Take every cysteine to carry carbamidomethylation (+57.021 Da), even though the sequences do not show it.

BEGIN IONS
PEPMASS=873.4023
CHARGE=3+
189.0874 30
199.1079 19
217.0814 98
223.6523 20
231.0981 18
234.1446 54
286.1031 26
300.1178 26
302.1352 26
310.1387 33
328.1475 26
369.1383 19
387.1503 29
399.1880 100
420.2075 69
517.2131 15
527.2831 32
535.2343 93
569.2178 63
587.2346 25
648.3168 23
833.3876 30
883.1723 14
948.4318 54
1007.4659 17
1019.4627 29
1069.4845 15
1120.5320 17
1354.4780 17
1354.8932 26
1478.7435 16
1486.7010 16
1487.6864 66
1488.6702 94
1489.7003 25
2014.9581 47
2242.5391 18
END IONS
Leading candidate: TDSTEAPTEAKPAEATANGQLN(deam)GESK
Confidence: high, 90%
Not ruled out: none found
PTMs: deamidation on N22
Precursor error: -5.4 ppm
Bond coverage: 6 of 25
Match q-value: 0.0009
Protein: Clustered mitochondria protein homolog (CLU1, A0A444RVN0)
Position in protein: 886-911
Stretches of unproven order: T1-D2, S3-K11, P12-Q20, G23-E24, S25-K26
Fragment matches: 189.09 a2; 199.11 internal PT; 217.08 b2; 231.10 internal TE; 234.14 y2; 286.10 b3-H2O; 302.14 internal TEA; 310.14 internal PTE-H2O; 328.15 internal PTE; 387.15 b4-H2O; 399.19 internal TEAP; 420.21 y4; 527.28 internal PTEAK; 535.23 y5; 587.23 b6-H2O; 648.32 y6; 1487.69 y15

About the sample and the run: Sample organism: Verticillium dahliae JR2. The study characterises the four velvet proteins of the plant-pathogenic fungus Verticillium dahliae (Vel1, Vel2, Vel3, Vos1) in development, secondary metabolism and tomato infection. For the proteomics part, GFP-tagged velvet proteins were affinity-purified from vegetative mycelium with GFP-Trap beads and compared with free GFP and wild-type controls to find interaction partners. Recorded for this sample: strain: JR2; material: mycelium; medium: potato dextrose medium; time: 72 h growth; extract: GFP-Trap affinity pull-down. Proteins were digested with trypsin. Analysis was carried out on Q Exactive HF. The peak lists were processed by MaxQuant, which moves fragments of known charge to their 1+ m/z.